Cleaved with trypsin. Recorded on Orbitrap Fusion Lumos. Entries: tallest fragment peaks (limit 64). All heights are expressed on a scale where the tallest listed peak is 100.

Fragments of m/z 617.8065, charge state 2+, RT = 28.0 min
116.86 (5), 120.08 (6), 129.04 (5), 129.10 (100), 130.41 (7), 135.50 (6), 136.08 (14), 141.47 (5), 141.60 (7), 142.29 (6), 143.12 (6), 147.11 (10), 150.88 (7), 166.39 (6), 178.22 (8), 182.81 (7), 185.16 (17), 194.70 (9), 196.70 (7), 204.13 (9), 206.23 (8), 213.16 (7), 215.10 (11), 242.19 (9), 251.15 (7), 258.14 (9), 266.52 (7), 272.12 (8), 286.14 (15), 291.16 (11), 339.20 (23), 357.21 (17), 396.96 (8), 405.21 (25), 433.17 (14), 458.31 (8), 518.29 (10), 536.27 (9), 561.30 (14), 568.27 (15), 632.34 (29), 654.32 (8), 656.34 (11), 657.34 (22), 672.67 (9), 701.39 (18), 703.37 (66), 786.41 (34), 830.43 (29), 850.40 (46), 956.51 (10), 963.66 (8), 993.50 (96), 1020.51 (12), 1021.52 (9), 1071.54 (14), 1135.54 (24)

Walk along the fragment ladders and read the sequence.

The precursor m/z of 617.8065 at charge 2+ translates to a neutral mass of 1233.598 Da.

y series, read from the C-terminus, starting from water plus a proton (19.018):
y1 147.11: +128.09 = K
y2 204.13: +57.02 = G
y3 291.16: +87.03 = S
y4 405.21: +114.05 = N
y5 518.29: +113.08 = L/I
y6 632.34: +114.05 = N
y7 703.37: +71.03 = A
y8 850.40: +147.03 = M(+15.99)
y10 1020.51: +170.11 = perhaps A + V, or G + L/I (order unknown)
y11 1135.54: +115.03 = D
Gap from the last y ion to MH+: 99.07 = V

b ladder as read from the N-terminus, with a proton (1.007) as the base:
b2 215.10: +214.09 = perhaps D + V (order unknown)
b3 272.12: +57.02 = G

Between the cleavages of b 272.12 and y 850.40, by the precursor mass: 113.09 = L/I

So the match is VDGLM(ox)ANLNSGK, and its mass works out to 1233.602 Da. These steps cannot tell L from I.

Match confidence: 99%
Annotation: 147.11 [y1], 204.13 [y2], 291.16 [y3], 405.21 [y4], 518.29 [y5], 632.34 [y6], 703.37 [y7], 850.40 [y8], 1020.51 [y10], 1135.54 [y11], 568.27 [y11(2+)], 215.10 [b2], 272.12 [b3], 129.10 [y1-H2O], 786.41 [y8-CH4SO], 1071.54 [y11-CH4SO], 536.27 [y11-CH4SO(2+)], 286.14 [int. DGL], 433.17 [int. DGLM(ox)]